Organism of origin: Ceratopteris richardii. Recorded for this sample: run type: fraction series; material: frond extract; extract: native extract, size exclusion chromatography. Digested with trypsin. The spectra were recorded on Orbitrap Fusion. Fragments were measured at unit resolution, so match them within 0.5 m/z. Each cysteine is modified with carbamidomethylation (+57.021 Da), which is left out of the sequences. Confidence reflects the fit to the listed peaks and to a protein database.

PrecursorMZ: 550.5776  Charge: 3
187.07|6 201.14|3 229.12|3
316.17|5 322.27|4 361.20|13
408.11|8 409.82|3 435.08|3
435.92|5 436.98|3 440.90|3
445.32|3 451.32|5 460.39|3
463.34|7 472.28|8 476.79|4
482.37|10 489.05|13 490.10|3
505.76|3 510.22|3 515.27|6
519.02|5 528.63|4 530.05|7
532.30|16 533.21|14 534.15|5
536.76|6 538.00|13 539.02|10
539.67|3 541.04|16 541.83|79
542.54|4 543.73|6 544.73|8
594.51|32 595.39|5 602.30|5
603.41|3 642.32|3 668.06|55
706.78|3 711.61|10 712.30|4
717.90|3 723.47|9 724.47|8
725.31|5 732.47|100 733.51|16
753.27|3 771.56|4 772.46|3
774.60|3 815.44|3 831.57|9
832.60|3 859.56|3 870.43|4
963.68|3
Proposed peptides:
#1 GEEFDEKPEEPSEK [confident, 99%]
Monoisotopic mass: 1648.7104 Da; Precursor error: +0.3 ppm; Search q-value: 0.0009; Organism: Ceratopteris richardii; Order not fixed by the main ion series: G1-E2, P8-E10, P11-K14
Identified fragments: 732.47 y12(2+), 668.06 y11(2+), 594.51 y10(2+), 489.05 y12(3+), 723.47 y12-H2O(2+), 472.28 y8(2+), 536.76 y9(2+), 187.07 b2, 316.17 b3, 460.39 y4, 815.44 y7